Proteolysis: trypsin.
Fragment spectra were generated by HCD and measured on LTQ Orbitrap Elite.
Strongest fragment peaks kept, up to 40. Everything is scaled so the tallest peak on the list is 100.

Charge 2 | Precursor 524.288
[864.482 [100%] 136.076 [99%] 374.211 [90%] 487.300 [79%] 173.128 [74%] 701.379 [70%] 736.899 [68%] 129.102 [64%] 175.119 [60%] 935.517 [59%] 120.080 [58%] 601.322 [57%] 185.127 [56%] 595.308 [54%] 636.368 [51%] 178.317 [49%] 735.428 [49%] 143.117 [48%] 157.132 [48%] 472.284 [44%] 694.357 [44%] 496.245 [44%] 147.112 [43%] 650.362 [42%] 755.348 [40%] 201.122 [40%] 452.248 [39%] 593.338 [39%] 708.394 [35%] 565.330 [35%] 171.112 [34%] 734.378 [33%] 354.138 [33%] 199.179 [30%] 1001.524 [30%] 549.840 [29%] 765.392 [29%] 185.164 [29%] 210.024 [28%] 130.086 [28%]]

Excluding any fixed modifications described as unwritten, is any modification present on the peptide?
Modifications to report: none.

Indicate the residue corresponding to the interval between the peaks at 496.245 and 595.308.
The distance between the peaks is 99.063, which fits the residue mass of valine (V), 99.068.

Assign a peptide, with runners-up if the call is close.
EPLLVEYGK (confidence 98%)

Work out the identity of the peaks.
y1-H2O 129.102 | y1-NH3 130.086 | immonium Y 136.076 | y1 147.112 | y4 496.245 | y5 595.308 | y6 708.394

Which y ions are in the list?
y1, y4, y5 and y6.

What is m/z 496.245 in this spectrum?
The peak at m/z 496.245 is assigned to y4, which represents the last 4 residues (EYGK), charge 1+.